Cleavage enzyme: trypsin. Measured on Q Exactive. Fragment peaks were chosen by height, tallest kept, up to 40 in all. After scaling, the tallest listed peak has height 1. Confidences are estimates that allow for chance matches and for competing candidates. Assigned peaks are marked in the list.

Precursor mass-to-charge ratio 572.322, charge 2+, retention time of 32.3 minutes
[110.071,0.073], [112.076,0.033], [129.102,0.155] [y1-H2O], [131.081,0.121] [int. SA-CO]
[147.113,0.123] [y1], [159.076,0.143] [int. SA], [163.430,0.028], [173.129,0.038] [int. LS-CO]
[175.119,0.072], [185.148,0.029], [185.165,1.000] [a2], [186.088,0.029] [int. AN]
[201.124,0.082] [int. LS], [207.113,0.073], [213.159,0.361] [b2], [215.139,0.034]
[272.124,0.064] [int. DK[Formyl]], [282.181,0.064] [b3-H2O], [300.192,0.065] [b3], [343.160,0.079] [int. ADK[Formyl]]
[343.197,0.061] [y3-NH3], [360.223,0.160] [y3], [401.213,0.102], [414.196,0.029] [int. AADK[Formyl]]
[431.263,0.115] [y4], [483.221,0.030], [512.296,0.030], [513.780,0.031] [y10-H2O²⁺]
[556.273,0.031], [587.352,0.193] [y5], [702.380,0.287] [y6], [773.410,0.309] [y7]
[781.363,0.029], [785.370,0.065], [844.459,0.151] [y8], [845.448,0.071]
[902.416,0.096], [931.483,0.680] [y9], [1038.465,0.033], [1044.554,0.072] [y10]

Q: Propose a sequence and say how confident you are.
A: VLSAADK[Formyl]ANVK
Confidence: 90%

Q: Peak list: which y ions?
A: y1, y3, y4, y5, y6, y7, y8, y9 and y10.

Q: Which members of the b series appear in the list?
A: b2 and b3.